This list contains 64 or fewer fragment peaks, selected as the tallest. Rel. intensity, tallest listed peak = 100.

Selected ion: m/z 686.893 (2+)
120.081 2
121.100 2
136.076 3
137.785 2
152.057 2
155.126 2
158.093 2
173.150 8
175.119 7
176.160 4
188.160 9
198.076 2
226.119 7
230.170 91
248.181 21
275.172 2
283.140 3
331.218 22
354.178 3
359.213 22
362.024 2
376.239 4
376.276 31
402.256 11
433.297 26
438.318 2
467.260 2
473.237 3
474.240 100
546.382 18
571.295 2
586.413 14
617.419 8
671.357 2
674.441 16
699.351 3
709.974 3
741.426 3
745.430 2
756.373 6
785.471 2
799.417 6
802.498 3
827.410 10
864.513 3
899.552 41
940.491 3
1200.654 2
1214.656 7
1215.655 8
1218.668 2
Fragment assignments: 376.276 -> y1, 433.297 -> y2, 546.382 -> y3, 617.419 -> y4, 674.441 -> y5, 802.498 -> y6, 899.552 -> y7, 359.213 -> b1, 474.240 -> b2, 571.295 -> b3, 699.351 -> b4, 756.373 -> b5, 827.410 -> b6, 940.491 -> b7, 785.471 -> y6-NH3, 331.218 -> a1, 671.357 -> a4, 799.417 -> a6, 226.119 -> int(PQ), 283.140 -> int(PQG), 354.178 -> int(PQGA), 467.260 -> int(PQGAL), 230.170 -> tag ion
Hits:
1. [TMT6plex]-EDPQGALGK[TMT6plex] [99%]
Elemental formula: C54[13C]8H103N13[15N]2O19 | Explained intensity: 76% | Bonds covered: 8 of 8 | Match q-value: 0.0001 | Protein match: Epiplakin (Eppk1, Q8R0W0) | Organism: Mus musculus | Stretches of unproven order: none

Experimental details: Species sampled: Mus musculus. The sample: material: liver. The digesting enzyme was trypsin. Acquisition was done on Q Exactive HF.